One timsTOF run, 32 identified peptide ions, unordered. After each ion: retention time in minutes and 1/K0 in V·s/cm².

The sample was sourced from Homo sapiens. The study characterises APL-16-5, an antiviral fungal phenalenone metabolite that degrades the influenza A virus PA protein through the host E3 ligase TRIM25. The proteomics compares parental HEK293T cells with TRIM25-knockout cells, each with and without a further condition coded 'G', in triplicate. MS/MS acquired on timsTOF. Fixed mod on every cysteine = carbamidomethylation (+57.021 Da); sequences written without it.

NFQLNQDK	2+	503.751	17.5	0.833
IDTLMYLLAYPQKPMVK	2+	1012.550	76.4	1.289
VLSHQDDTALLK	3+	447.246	22.6	0.795
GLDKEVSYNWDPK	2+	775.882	34.8	1.085
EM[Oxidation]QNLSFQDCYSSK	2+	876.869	29.8	1.082
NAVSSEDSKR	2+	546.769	5.8	0.855
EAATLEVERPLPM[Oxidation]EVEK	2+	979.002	36.3	1.192
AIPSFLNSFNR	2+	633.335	63.5	0.942
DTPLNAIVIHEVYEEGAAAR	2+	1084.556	69.0	1.298
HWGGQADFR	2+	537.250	16.5	0.878
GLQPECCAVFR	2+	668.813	36.3	0.955
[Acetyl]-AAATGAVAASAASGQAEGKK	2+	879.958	25.4	1.234
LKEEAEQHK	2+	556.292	3.1	0.865
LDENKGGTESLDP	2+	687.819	19.4	0.962
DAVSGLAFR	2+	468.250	39.9	0.830
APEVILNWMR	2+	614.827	67.8	0.937
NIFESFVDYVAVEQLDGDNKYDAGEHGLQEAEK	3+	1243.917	82.0	1.282
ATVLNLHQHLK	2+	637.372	19.0	0.989
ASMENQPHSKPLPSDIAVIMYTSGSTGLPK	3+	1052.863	61.6	1.044
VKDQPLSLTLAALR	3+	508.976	58.4	0.787
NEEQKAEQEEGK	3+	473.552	7.2	0.780
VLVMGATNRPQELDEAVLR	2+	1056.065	50.3	1.304
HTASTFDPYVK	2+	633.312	22.0	0.949
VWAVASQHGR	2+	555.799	13.7	0.887
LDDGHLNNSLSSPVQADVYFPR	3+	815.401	57.8	0.958
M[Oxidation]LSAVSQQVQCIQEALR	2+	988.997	63.9	1.167
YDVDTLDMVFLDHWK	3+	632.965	81.2	0.919
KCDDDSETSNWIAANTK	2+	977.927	27.5	1.124
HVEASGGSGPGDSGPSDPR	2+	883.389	7.5	1.057
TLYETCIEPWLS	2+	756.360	78.6	1.015
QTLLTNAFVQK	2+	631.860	46.8	0.956
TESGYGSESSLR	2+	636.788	12.8	0.947